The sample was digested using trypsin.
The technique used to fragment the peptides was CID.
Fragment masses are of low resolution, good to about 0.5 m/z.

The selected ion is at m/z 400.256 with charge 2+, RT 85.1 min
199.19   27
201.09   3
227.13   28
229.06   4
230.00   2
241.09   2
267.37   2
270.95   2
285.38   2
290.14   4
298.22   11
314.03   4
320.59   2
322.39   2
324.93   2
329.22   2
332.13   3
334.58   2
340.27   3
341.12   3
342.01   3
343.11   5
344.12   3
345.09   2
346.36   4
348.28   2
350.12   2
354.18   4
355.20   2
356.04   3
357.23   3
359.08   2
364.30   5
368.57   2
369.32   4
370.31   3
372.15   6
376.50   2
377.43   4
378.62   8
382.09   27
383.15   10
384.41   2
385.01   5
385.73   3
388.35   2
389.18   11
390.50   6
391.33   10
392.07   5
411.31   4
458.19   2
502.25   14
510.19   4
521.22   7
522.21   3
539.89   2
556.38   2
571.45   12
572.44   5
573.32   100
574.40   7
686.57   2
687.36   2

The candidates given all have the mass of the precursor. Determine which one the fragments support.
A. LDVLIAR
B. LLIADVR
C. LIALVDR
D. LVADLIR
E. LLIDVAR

Answer C: LIALVDR. For the b and y ions, the match counts are 5 for A, 7 for B, 10 for C, 2 for D and 6 for E.

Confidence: very high, 98%
Ions assigned: a2 = 199.19 | b2 = 227.13 | y2 = 290.14 | b3 = 298.22 | y3-NH3 = 372.15 | y3 = 389.18 | precursor-H2O 2+ = 391.33 | b4 = 411.31 | y4 = 502.25 | y5 = 573.32 | y5 isotope = 574.40